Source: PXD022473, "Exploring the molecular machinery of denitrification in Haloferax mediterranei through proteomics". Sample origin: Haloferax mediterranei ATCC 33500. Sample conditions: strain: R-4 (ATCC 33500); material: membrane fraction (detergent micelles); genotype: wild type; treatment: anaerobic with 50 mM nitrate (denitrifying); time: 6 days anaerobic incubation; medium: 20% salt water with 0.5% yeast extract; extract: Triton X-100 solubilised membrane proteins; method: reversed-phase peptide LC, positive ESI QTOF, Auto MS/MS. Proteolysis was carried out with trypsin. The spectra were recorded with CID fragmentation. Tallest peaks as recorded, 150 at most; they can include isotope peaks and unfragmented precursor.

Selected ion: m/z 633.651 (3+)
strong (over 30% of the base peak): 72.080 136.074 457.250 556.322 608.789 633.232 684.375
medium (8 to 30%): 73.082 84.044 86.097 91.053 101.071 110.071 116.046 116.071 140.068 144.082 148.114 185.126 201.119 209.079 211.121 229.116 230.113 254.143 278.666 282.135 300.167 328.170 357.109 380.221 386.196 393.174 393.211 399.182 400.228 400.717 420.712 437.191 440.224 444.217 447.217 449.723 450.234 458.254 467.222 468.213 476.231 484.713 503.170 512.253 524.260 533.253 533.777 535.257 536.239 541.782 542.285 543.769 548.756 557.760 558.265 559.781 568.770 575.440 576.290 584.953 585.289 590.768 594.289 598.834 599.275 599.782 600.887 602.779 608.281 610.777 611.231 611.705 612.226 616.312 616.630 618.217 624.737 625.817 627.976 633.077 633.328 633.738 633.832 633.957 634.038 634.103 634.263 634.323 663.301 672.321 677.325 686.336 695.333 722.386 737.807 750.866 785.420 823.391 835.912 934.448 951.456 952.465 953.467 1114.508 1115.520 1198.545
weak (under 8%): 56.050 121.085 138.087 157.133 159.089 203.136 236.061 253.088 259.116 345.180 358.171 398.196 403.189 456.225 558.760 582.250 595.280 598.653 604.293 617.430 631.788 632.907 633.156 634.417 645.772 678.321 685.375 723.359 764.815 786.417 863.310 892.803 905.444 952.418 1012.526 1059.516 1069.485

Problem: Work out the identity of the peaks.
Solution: 72.080 [V immonium], 73.082 [V immonium iso1], 84.044 [E-18 immonium], 86.097 [L/I immonium], 101.071 [Q immonium], 110.071 [H immonium], 116.071 [y1], 136.074 [Y immonium], 201.119 [a2], 229.116 [b2], 230.113 [internal TQ], 278.666 [y6^2], 393.174 [internal QYT], 393.211 [y8^2], 400.228 [y4], 403.189 [b7-18^2], 440.224 [y5-17], 457.250 [y5], 458.254 [y5 iso1], 467.222 [b8-18^2], 476.231 [b8^2], 548.756 [b9-18^2], 556.322 [y6], 557.760 [b9^2], 558.265 [b9^2 iso1], 582.250 [b5], 594.289 [y11-17^2], 599.275 [b10-18^2], 599.782 [b10-18^2 iso1], 608.281 [b10^2], 627.976 [parent-17^3], 663.301 [b11-18^2], 672.321 [b11^2], 677.325 [b6-18], 684.375 [y7], 685.375 [y7 iso1], 695.333 [b6], 785.420 [y8], 786.417 [y8 iso1], 823.391 [b7], 835.912 [y15^2], 951.456 [b8], 952.465 [b8 iso1], 953.467 [b8 iso2], 1059.516 [y10-17], 1114.508 [b9], 1115.520 [b9 iso1], 1198.545 [b10-17]

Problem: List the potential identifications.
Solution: EVTDHIQQYTQVGGARP
Match confidence: confident
Not ruled out: none in contention

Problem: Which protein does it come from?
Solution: Proteasome subunit alpha (psmA, I3R3K5), residues 117 to 133.

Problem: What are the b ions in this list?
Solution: b2, b5, b6, b7, b8, b9, b10 and b11.

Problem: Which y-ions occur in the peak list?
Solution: y1, y4, y5, y6, y7, y8 and y15.

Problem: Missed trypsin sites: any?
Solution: None.